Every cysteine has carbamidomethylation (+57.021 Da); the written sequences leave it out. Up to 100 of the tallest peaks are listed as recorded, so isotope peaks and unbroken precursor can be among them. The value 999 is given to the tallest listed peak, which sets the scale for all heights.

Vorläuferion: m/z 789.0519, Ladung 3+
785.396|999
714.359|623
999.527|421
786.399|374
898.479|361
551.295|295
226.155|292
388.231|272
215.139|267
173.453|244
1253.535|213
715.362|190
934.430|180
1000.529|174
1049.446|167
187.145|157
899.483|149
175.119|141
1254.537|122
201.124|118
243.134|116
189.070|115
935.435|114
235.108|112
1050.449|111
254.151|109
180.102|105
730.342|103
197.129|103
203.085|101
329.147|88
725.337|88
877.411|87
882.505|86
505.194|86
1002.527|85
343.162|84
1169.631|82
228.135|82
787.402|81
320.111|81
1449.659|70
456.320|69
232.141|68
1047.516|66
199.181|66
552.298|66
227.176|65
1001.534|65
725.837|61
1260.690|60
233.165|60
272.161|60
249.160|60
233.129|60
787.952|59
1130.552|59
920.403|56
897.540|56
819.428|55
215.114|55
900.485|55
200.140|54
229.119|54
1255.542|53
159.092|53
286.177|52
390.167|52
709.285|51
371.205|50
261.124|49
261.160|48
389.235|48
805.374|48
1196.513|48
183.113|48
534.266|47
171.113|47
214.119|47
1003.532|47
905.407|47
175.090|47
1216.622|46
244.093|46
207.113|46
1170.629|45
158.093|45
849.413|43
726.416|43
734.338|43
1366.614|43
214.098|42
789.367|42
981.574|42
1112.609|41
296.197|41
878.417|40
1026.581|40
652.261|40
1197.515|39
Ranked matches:
1. MGMPKPYEDFGLTLAYYGVGR 99%
Calculated mass: 2364.1283 Da | Cleavages seen: 14 of 20 | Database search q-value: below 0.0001 | Protein: VacJ-like protein (HMPREF0397_2113, D5RFX8) | Location: 144-164 | Observed mass: 2364.134 Da
Annotated peaks: 175.119 y(1) | 232.141 y(2) | 388.231 y(4) | 551.295 y(5) | 714.359 y(6) | 785.396 y(7) | 898.479 y(8) | 999.527 y(9) | 1112.609 y(10) | 1169.631 y(11) | 189.070 b(2) | 320.111 b(3) | 805.374 b(7) | 1049.446 b(9) | 1196.513 b(10) | 1253.535 b(11) | 1366.614 b(12) | 734.338 b(13)^2 | 158.093 y(1)-17 | 215.114 y(2)-17 | 371.205 y(4)-17 | 534.266 y(5)-17 | 1449.659 b(13)-18 | 725.337 b(13)-18^2 | 171.113 int GL | 187.145 int LT-28 | 197.129 int LT-18 | 207.113 int AY-28 | 214.119 int GVG | 215.139 int LT | 226.155 int PK | 233.129 int PY-28 | 235.108 int AY | 254.151 int GLT-18 | 261.124 int PY | 272.161 int GLT | 286.177 int TLA | 390.167 int PYE | 505.194 int PYED | 652.261 int PYEDF | 709.285 int PYEDFG | 730.342 int PKPYED | 389.235 y(4) 13C | 552.298 y(5) 13C | 715.362 y(6) 13C | 725.837 b(13)-18^2 13C | 786.399 y(7) 13C | 787.402 y(7) 13C2 | 899.483 y(8) 13C | 900.485 y(8) 13C2 | 1000.529 y(9) 13C | 1001.534 y(9) 13C2 | 1050.449 b(9) 13C | 1170.629 y(11) 13C | 1197.515 b(10) 13C | 1254.537 b(11) 13C | 1255.542 b(11) 13C2

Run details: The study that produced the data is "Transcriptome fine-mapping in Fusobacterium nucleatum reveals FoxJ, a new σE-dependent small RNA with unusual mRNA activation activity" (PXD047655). Source species: Fusobacterium nucleatum subsp. nucleatum ATCC 23726. The sample: strain: ATCC 23726; material: cells; genome: NZ_CP028109.1. The protease used was trypsin. Fragmentation was carried out by HCD, with Orbitrap Fusion as the instrument.